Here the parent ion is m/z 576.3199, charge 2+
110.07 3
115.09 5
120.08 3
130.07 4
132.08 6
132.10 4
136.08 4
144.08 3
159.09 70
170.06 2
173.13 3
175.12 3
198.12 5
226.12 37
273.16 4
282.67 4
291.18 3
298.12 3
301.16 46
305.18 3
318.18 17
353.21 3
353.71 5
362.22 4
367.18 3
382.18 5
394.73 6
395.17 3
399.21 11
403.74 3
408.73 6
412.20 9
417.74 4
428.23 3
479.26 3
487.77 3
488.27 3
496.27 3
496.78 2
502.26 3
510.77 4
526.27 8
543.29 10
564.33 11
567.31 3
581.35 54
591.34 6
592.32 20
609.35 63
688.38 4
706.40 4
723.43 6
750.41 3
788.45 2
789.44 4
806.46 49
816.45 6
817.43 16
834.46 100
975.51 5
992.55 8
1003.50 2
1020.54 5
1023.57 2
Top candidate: QNRPIPQWI [high, 99%]
Modifications: none; Elemental formula: C53H82N16O13; Monoisotopic mass: 1150.6247 Da; Error: +0.5 ppm; Termini: one end was not made by the enzyme; Stretches of unproven order: N2-R3
Assignments: {"y(1)": 132.10, "W immonium": 159.09, "internal PQ-CO": 198.12, "internal PQ": 226.12, "b(5)++": 305.18, "y(2)": 318.18, "b(6)++": 353.71, "b(3)-NH3": 382.18, "b(3)": 399.21, "b(7)-H2O++": 408.73, "internal PQW": 412.20, "b(7)++": 417.74, "y(3)-H2O": 428.23, "b(4)": 496.27, "b(8)-NH3++": 502.26, "b(8)++": 510.77, "y(4)-NH3": 526.27, "y(4)": 543.29, "parent-H2O++": 567.31, "a(5)": 581.35, "b(5)-H2O": 591.34, "b(5)-NH3": 592.32, "b(5)": 609.35, "b(6)-H2O": 688.38, "b(6)": 706.40, "a(7)": 806.46, "b(7)-H2O": 816.45, "b(7)-NH3": 817.43, "b(7)": 834.46, "a(8)": 992.55, "b(8)-NH3": 1003.50, "b(8)": 1020.54, "y(8)": 1023.57}

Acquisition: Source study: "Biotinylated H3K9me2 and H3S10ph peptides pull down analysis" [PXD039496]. Sample from Mus musculus. Digestion enzyme: trypsin. For these measurements the instrument was Orbitrap Fusion Lumos. The software merged each recognised isotope cluster into one peak at charge 1.